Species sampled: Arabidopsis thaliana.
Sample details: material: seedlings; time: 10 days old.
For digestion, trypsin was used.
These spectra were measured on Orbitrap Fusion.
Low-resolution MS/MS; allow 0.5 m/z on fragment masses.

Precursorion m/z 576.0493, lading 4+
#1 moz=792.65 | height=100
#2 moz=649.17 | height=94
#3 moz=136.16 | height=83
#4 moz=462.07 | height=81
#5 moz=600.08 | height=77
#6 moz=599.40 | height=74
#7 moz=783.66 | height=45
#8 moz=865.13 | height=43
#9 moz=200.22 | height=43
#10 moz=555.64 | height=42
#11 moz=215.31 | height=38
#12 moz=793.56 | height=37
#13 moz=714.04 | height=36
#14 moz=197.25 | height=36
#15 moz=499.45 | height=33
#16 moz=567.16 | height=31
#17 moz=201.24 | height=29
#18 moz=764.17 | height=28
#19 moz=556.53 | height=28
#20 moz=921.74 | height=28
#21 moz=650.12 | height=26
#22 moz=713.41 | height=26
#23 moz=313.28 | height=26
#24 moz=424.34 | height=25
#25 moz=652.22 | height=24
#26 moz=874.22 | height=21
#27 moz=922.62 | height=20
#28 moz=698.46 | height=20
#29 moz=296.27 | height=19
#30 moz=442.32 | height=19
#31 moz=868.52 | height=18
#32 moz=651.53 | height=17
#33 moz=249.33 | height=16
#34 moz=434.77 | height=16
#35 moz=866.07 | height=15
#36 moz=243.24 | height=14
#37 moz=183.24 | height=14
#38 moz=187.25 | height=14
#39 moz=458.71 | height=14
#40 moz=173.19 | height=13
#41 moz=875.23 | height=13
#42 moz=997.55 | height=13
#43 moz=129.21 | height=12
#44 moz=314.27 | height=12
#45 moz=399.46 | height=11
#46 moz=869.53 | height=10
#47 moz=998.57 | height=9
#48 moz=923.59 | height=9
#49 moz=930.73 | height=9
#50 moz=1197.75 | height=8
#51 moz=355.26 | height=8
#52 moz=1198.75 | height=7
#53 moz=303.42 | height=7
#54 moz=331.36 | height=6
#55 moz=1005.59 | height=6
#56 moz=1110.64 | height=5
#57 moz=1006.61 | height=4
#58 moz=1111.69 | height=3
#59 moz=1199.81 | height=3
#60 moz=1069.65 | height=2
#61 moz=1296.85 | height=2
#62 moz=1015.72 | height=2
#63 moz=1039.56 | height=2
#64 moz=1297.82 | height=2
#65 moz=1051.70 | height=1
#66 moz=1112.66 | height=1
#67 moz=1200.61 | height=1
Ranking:
  EIAQLYGTEVSLEAVEEHRK: high, 99%
Modifications: none; Error: +1.4 ppm; Matched intensity: 47%; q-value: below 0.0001; Measured neutral mass: 2300.168 Da; Residues the ladder does not order: E1-I2, A3-Q4, E16-H18, R19-K20
Peak identities:
792.65: y14²⁺
649.17: y11²⁺
136.16: Imm-Y
599.40: y10²⁺
215.31: a2
499.45: y8²⁺
764.17: y13²⁺
713.41: y12²⁺
424.34: b4-H2O
874.22: y15²⁺
698.46: y5
296.27: b3-H2O
442.32: b4
868.52: y7
434.77: y7²⁺
243.24: b2
997.55: y8
129.21: y1-H2O
399.46: y6²⁺
869.53: y7 M+1
998.57: y8 M+1
930.73: y16²⁺
1197.75: y10
1198.75: y10 M+1
303.42: y2
1005.59: b9
1110.64: y9
1006.61: b9 M+1
1111.69: y9 M+1
1296.85: y11
1297.82: y11 M+1